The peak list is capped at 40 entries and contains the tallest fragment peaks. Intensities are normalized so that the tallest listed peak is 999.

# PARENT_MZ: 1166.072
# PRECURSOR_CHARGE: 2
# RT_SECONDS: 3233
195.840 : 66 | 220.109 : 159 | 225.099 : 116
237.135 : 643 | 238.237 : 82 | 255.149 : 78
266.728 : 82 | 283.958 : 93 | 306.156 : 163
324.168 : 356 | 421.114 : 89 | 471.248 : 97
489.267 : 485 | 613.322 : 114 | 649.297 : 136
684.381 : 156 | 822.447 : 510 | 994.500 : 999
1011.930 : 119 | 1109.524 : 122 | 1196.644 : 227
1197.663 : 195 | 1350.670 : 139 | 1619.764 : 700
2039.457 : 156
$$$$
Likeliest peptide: VHSIGFAPGDQLDGDYVNAVTR
Probability: 90%
PTMs: none; Chemical formula: C102H155N29O34; Calculated monoisotopic mass: 2330.1291 Da; Share of listed intensity explained: 60%; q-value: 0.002; Observed mass: 2330.129 Da
Assignments: internal-HS (225.099), b2 (237.135), b3-H2O (306.156), b3 (324.168), y7 (822.447), y9 (994.500), y12 (1350.670), y15 (1619.764)

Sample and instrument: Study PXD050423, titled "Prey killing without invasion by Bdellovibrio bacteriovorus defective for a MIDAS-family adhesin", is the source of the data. Sample details: organism: Escherichia coli prey with Bdellovibrio bacteriovorus predator; strain: B. bacteriovorus HD100 Δbd0875 on E. coli S17-1; material: empty bdelloplasts enriched by Percoll gradient; genotype: predator deletion of bd0875 (MIDAS adhesin). Digestion was done with trypsin. Tandem mass spectra were obtained on Q Exactive by means of HCD fragmentation.